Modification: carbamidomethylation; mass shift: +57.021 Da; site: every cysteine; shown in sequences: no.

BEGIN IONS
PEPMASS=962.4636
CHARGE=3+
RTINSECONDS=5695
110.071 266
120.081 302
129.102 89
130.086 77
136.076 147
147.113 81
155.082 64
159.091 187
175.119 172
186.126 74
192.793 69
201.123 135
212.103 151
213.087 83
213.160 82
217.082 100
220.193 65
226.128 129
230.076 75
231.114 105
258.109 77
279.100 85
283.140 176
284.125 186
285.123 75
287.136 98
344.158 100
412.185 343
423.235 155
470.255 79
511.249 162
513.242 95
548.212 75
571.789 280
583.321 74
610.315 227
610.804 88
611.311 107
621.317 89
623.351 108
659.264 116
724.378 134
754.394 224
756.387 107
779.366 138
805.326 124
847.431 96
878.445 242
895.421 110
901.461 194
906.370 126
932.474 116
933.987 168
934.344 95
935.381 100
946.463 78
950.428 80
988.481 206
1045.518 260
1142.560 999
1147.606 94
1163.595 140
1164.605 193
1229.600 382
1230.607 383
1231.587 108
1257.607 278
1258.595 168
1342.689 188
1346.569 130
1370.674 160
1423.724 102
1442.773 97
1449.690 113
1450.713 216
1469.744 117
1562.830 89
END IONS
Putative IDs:
  ETTDTEQTPGQEVVLS[Formyl]PGSFMSITFR, 0.55
  ETTDTEQT[Formyl]PGQEVVLSPGSFMSITFR, 0.05
These differ only in where the modification sits.
Measured neutral mass: 2884.369 Da
Matched peaks for the leading candidate: 120.081 [imm(F)], 175.119 [y1], 213.087 [b2-H2O], 283.140 [int(PGQ)], 412.185 [int(PGQE)], 423.235 [y3], 511.249 [int(PGQEV)], 548.212 [b5], 571.789 [y10²⁺], 623.351 [y5], 659.264 [b6-H2O], 754.394 [y6], 805.326 [b7], 901.461 [y7], 906.370 [b8], 988.481 [y8], 1045.518 [y9], 1142.560 [y10], 1257.607 [y11], 1370.674 [y12], 1469.744 [y13]

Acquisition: Organism: Homo sapiens. Recorded for this sample: material: hemodialysis membrane eluate; clinical group: end stage renal disease; treatment: hemodialysis; extract: chaotropic buffer elution; time: day 9; method: Orbitrap Exploris 480 with FAIMS. Proteins were proteolysed with trypsin. MS/MS fragmentation: HCD.